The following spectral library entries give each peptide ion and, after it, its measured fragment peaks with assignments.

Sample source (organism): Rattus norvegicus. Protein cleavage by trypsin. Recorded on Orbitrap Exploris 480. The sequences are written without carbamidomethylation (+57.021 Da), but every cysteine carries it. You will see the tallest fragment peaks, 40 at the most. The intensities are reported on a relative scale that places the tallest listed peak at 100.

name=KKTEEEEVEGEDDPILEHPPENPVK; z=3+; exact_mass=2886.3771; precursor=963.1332
m/z (Th), RelativeIntensity, annotation
2545.156, 18, b22+
2107.967, 11, b18+
1970.906, 10, b17+
1913.914, 9, 
1860.932, 11, 
1841.869, 8, b16+
1728.781, 11, b15+
1615.696, 7, b14+
1518.644, 42, b13+
1403.616, 9, b12+
1369.747, 51, y12+
1310.521, 9, 
1159.611, 21, y10+
1102.524, 11, b9+
1046.526, 12, y9+
1027.522, 12, 
973.483, 12, b8+
957.796, 7, 
920.764, 6, 
917.485, 34, y8+
893.434, 6, y16++
874.415, 9, b7+
849.392, 5, 
780.425, 100, y7+
745.370, 7, b6+
683.373, 11, y6+
616.332, 6, b5+
590.328, 9, internal-PILEH
457.277, 9, y4+
446.261, 5, 
438.198, 13, internal-PPEN
343.234, 14, y3+
257.197, 11, b2+
226.336, 10, 
226.320, 10, 
210.025, 40, 
183.149, 6, 
169.134, 6, 
147.113, 18, y1+
129.102, 30, b2++
Estimated confidence: 0.99

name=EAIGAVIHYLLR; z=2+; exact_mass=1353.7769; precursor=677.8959
m/z (Th), RelativeIntensity, annotation
1154.709, 13, y10+
1095.652, 100, 
1041.620, 77, y9+
1004.589, 10, 
984.600, 14, y8+
913.562, 32, y7+
885.515, 28, 
820.468, 17, 
814.493, 50, y6+
771.472, 9, 
701.409, 45, y5+
672.406, 16, 
596.856, 73, 
564.350, 19, y4+
559.320, 17, 
521.313, 14, y9++
424.220, 10, b5-H2O+
399.222, 17, 
398.219, 12, 
353.182, 13, b4-H2O+
261.123, 13, 
258.108, 11, 
251.150, 24, internal-IH
242.150, 12, internal-AIG
235.075, 11, 
233.128, 25, 
226.336, 19, 
226.320, 25, 
201.087, 40, b2+
183.149, 14, 
175.119, 34, y1+
173.092, 22, a2+
171.113, 10, internal-IG
157.133, 10, 
147.113, 10, 
143.118, 9, internal-IG-CO
136.076, 62, imm Y
129.102, 44, 
129.066, 10, internal-GA
120.081, 57, 
Estimated confidence: 0.99

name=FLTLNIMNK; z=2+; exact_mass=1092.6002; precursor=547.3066
m/z (Th), RelativeIntensity, annotation
946.539, 4, y8+
894.475, 13, 
843.438, 3, 
833.455, 28, b7+
765.432, 15, 
764.433, 6, 
732.406, 9, y6+
652.349, 11, 
651.346, 7, 
619.324, 12, y5+
505.280, 5, y4+
496.267, 5, 
442.266, 8, internal-LTLN
414.271, 4, 
392.196, 14, y3+
344.197, 3, b3-H2O+
329.181, 14, internal-TLN
328.150, 3, 
288.203, 7, 
261.158, 23, b2+
233.165, 53, a2+
228.134, 9, internal-LN
227.103, 8, 
226.327, 8, 
226.118, 5, 
216.098, 3, 
215.139, 10, internal-LT
200.139, 6, internal-LN-CO
199.108, 8, 
187.144, 10, internal-LT-CO
185.165, 9, 
183.149, 3, 
178.053, 4, 
175.119, 9, 
173.128, 4, 
171.113, 5, 
147.113, 7, y1+
136.076, 8, 
129.102, 35, y1-H2O+
120.081, 100, imm F
Estimated confidence: 0.99